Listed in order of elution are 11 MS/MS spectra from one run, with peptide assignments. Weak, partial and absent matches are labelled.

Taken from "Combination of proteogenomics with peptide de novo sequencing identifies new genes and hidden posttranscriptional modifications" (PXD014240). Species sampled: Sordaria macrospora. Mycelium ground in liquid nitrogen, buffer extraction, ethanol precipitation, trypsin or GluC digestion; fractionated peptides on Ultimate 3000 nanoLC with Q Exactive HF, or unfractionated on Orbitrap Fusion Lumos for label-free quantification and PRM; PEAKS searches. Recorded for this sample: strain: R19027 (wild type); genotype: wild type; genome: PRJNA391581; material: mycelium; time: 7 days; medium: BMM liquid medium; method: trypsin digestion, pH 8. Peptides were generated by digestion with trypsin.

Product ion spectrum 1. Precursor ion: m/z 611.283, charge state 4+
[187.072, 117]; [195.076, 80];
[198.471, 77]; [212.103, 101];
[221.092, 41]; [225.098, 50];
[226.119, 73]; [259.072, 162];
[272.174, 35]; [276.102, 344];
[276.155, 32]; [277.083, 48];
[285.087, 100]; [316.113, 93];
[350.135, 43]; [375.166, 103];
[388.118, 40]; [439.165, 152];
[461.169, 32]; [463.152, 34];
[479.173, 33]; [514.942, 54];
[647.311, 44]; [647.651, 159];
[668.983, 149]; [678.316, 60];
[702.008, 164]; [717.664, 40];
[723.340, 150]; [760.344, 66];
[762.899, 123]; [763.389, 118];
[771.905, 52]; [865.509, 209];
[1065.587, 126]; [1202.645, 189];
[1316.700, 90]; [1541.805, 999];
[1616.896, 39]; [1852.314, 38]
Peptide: M[Oxidation]QYGEEM[Oxidation]PQNHAEPSRPRPR
ID confidence: 0.90
Residues whose order the peaks leave open: M1-Q2, G4-M7, P8-Q9, A12-E13, P14-R18, P19-R20
Peak annotations: 187.072 = internal GE, 212.103 = b2-CH4SO, 221.092 = internal YG, 226.119 = internal PQ, 259.072 = b2-NH3, 272.174 = y2, 276.102 = b2, 277.083 = internal EM[Oxidation], 316.113 = internal GEE, 350.135 = internal YGE, 375.166 = b3-CH4SO, 439.165 = b3, 463.152 = internal GEEM[Oxidation], 762.899 = y13-NH3++, 865.509 = y7, 1065.587 = y9, 1202.645 = y10, 1316.700 = y11, 1541.805 = y13

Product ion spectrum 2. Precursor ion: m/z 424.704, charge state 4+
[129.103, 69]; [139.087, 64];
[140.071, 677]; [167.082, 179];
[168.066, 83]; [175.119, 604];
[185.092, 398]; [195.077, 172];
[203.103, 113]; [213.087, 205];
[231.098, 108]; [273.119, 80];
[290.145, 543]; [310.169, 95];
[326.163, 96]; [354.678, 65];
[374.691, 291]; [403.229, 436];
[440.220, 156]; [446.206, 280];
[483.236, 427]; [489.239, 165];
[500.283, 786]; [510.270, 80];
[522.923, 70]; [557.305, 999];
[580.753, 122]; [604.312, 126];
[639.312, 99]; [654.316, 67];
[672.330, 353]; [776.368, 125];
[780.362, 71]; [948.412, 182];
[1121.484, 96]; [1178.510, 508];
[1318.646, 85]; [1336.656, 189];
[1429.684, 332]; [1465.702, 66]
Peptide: ETEELREHDGPIDR
ID confidence: 0.99
Residues whose order the peaks leave open: L5-H8
Peak annotations: 175.119 = y1, 203.103 = a2, 213.087 = b2-H2O, 231.098 = b2, 273.119 = y2-NH3, 290.145 = y2, 403.229 = y3, 489.239 = y12+++, 500.283 = y4, 522.923 = y13+++, 557.305 = y5, 604.312 = y10++, 654.316 = y6-H2O, 672.330 = y6, 1121.484 = b9-H2O, 1178.510 = b10-H2O, 1318.646 = y11-H2O, 1336.656 = y11, 1465.702 = y12

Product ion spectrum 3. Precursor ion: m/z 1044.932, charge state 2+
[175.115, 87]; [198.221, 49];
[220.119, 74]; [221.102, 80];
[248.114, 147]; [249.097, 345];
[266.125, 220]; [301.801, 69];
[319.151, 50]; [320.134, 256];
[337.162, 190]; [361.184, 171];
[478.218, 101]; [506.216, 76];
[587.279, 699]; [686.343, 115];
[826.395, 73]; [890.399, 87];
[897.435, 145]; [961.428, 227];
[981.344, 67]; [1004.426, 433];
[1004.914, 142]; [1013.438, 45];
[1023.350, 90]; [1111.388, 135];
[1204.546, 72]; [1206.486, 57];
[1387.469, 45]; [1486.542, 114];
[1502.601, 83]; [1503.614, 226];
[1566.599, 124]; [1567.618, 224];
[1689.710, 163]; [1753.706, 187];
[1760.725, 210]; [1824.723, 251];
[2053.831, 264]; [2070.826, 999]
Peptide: QHAWSC[Carbamidomethyl]NEDAGM[Oxidation]VPEGER
ID confidence: 0.90
Residues whose order the peaks leave open: Q1-H2, S5-D9, G11-M12, P14-E15, G16-R18
Peak annotations: 248.114 = b2-H2O, 249.097 = b2-NH3, 266.125 = b2, 319.151 = b3-H2O, 320.134 = b3-NH3, 337.162 = b3, 361.184 = y3, 506.216 = b4-NH3, 587.279 = y5, 686.343 = y6, 890.399 = y8, 961.428 = y9, 1111.388 = b9-NH3, 1502.601 = b13, 1566.599 = y14

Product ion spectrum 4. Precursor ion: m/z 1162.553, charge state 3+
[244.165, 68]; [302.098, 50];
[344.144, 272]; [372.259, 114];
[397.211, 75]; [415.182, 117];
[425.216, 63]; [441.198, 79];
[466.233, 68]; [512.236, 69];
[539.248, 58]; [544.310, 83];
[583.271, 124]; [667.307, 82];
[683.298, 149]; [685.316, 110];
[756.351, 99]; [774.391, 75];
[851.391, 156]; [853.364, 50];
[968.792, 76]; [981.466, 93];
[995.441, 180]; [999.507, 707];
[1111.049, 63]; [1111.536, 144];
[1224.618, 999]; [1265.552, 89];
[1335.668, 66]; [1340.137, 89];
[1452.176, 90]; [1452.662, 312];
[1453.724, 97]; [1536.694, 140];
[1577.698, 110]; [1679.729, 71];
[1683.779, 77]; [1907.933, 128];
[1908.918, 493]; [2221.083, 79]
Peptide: LDDAPAPQAQEEPSQPQTETQPQPQTEGDKPK
ID confidence: 0.90
Residues whose order the peaks leave open: L1-D3, P7-E12, P13-Q15, P16-E19, T20-Q21, P22-Q23, P24-Q25, T26-E27, G28-D29, P31-K32
Peak annotations: 244.165 = y2, 302.098 = internal DDA, 344.144 = b3, 372.259 = y3, 415.182 = b4, 425.216 = internal PQAQ, 512.236 = b5, 544.310 = y5, 583.271 = b6, 683.298 = internal PQAQEE, 685.316 = internal PQTETQ, 774.391 = y7, 999.507 = y9, 1111.049 = y20++, 1224.618 = y11, 1265.552 = b12, 1335.668 = y12-NH3, 1452.176 = y26++, 1453.724 = y13, 1577.698 = b15, 1908.918 = y17, 2221.083 = y20

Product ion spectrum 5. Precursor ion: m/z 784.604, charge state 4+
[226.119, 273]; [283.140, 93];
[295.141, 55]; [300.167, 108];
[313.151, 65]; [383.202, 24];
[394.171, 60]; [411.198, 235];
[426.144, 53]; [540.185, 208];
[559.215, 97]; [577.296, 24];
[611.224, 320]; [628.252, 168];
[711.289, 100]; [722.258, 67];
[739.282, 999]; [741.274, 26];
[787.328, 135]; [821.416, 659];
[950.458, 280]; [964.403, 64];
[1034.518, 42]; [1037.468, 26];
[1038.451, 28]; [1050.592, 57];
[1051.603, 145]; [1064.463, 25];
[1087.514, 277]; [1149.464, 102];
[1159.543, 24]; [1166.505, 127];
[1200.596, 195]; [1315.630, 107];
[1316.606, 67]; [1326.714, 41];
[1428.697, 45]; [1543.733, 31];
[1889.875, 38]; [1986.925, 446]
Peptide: [Acetyl]-MDHNAQPQGQPSQMDIDIHEPFTTAER
ID confidence: 0.99
Residues whose order the peaks leave open: M1-H3, P7-Q8, G9-Q10, S12-M14, P21-F22, T23-R27
Peak annotations: 226.119 = internal QP, 283.140 = internal PQG, 295.141 = internal QPS-H2O, 313.151 = internal QPS, 411.198 = internal NAQP, 426.144 = b3, 540.185 = b4, 559.215 = internal PSQMD, 577.296 = y5, 611.224 = b5, 711.289 = a6, 722.258 = b6-NH3, 739.282 = b6, 821.416 = y7, 950.458 = y8, 964.403 = b8, 1087.514 = y9, 1149.464 = b10, 1200.596 = y10, 1315.630 = y11, 1428.697 = y12, 1543.733 = y13, 1889.875 = y16, 1986.925 = y17

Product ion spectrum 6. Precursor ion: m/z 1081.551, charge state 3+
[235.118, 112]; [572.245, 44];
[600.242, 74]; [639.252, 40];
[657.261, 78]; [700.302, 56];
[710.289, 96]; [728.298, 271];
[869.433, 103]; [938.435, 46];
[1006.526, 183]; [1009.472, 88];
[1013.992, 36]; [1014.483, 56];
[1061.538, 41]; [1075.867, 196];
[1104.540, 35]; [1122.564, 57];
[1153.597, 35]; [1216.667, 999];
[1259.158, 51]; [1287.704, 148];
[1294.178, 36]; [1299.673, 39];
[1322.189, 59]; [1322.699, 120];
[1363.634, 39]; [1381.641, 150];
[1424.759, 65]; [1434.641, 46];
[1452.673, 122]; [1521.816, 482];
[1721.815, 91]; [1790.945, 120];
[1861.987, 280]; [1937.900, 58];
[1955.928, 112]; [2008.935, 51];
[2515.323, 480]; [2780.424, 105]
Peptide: EFADHGAPLALGSDAPTAPHAPLPNVYVGTTR
ID confidence: 0.90
Residues whose order the peaks leave open: E1-D4, P8-L9, G12-D14, P16-A18, P22-L23, P24-R32
Peak annotations: 235.118 = internal PH, 572.245 = a5, 600.242 = b5, 639.252 = b6-H2O, 657.261 = b6, 700.302 = a7, 710.289 = b7-H2O, 728.298 = b7, 938.435 = b9, 1006.526 = y9, 1009.472 = b10, 1013.992 = b21++, 1075.867 = precursor-NH3+++, 1104.540 = b11-H2O, 1122.564 = b11, 1216.667 = y11, 1287.704 = y12, 1322.189 = y27++, 1322.699 = y27++ 13C, 1363.634 = b14-H2O, 1381.641 = b14, 1424.759 = y13, 1434.641 = b15-H2O, 1452.673 = b15, 1521.816 = y14, 1721.815 = b18, 1790.945 = y17, 1861.987 = y18, 1937.900 = b20-H2O, 1955.928 = b20, 2008.935 = b21-H2O, 2515.323 = y25, 2780.424 = y28

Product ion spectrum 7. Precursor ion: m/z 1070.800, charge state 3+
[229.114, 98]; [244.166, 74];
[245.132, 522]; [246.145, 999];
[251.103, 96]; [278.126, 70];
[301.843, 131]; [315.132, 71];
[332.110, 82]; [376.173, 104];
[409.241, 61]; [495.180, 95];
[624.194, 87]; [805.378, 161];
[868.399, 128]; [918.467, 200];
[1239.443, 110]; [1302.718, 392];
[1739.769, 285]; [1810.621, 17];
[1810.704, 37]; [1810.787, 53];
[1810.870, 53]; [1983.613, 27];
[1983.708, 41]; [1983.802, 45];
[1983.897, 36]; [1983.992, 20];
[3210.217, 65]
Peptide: IMMYSEILDYHNVEASGQM[Oxidation]EYSEDIVQ
ID confidence: 0.60
Runners-up: something unlisted, probability 0.40
Peak annotations: 229.114 = y2-NH3, 245.132 = b2, 246.145 = y2, 251.103 = internal YS, 332.110 = internal SED, 376.173 = b3, 805.378 = b13++, 868.399 = b7

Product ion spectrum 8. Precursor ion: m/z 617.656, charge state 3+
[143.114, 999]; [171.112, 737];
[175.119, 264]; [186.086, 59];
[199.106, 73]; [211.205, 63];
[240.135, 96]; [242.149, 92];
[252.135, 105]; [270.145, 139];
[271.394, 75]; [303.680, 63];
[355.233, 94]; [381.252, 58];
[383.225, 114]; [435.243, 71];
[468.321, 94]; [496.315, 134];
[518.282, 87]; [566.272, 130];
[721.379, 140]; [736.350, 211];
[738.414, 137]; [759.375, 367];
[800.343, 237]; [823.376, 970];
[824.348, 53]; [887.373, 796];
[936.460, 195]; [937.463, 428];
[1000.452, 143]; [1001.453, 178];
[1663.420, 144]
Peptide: GLANPTALLLSSM[Oxidation]MM[Oxidation]LR
ID confidence: 0.75
Runners-up: GLANPTALLLSSM[Oxidation]M[Oxidation]MLR, probability 0.20
The site of the modification is ambiguous.
Peak annotations, taking the likeliest candidate: 171.112 = b2, 175.119 = y1, 242.149 = b3, 252.135 = internal PTA-H2O, 270.145 = internal PTA, 383.225 = internal PTAL, 496.315 = internal PTALL, 566.272 = y4, 721.379 = b8-NH3, 736.350 = y6-CH4SO, 738.414 = b8, 800.343 = y6, 823.376 = y7-CH4SO, 887.373 = y7, 936.460 = y8-CH4SO, 1000.452 = y8, 1001.453 = y8 13C

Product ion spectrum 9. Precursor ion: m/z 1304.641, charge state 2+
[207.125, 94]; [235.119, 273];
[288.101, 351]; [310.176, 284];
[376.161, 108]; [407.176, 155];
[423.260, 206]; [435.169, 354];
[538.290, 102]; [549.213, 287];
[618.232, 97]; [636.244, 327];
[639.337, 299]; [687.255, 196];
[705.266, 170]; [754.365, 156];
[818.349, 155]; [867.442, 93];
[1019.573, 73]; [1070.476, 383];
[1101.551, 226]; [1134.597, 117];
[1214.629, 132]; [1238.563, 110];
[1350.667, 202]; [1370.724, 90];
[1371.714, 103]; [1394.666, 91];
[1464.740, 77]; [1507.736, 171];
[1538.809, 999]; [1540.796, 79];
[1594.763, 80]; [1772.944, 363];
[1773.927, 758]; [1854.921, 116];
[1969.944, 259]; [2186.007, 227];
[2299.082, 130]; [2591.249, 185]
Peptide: [Acetyl]-MNFNSSLPHPAGVISFLDTDLYK
ID confidence: 0.99
Residues whose order the peaks leave open: M1-N2, S6-L7, P8-H9, P10-A11, G12-V13, Y22-K23
Peak annotations: 207.125 = internal PH-CO, 235.119 = internal PH, 288.101 = b2, 310.176 = y2, 376.161 = internal NFN, 407.176 = a3, 423.260 = y3, 435.169 = b3, 538.290 = y4, 549.213 = b4, 618.232 = b5-H2O, 636.244 = b5, 639.337 = y5, 705.266 = b6-H2O, 754.365 = y6, 818.349 = b7-H2O, 867.442 = y7, 1070.476 = b9, 1101.551 = y9, 1214.629 = y10, 1238.563 = b11, 1370.724 = y12, 1394.666 = b13, 1507.736 = b14, 1538.809 = y14, 1594.763 = b15, 1772.944 = y16, 1854.921 = b17, 1969.944 = b18, 2186.007 = b20, 2299.082 = b21

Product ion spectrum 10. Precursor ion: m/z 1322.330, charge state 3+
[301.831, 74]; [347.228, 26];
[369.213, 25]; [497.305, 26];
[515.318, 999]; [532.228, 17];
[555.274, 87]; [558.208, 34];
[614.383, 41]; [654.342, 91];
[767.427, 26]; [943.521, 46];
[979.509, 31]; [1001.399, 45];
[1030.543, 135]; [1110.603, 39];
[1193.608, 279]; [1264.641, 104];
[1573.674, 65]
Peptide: LSSVPSDEESTSSVSVPGSAIEVLTELAYSNQSVPASIK
ID confidence: 0.60
Runners-up: something unlisted, probability 0.40
Peak annotations: 347.228 = y3, 369.213 = b4-H2O, 497.305 = y5-H2O, 515.318 = y5, 555.274 = internal PGSAIE, 614.383 = y6, 943.521 = y9, 1030.543 = y10, 1110.603 = y21++, 1193.608 = y11, 1264.641 = y12

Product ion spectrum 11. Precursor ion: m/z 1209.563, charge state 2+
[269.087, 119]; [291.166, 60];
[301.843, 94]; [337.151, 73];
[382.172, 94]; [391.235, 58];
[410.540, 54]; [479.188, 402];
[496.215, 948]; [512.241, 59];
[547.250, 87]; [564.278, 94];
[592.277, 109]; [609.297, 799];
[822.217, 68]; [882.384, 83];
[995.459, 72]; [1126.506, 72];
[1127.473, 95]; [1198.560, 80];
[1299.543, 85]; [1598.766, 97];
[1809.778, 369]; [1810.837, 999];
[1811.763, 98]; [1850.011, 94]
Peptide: [Gln->pyro-Glu]-QVGNNIPDADITAMIEEFDASGK
ID confidence: 0.90
Residues whose order the peaks leave open: Q1-N4, P7-A13, E16-A20, S21-K23
Peak annotations: 291.166 = y3, 382.172 = b4, 479.188 = b5-NH3, 496.215 = b5, 592.277 = b6-NH3, 609.297 = b6, 882.384 = y8, 995.459 = y9, 1126.506 = y10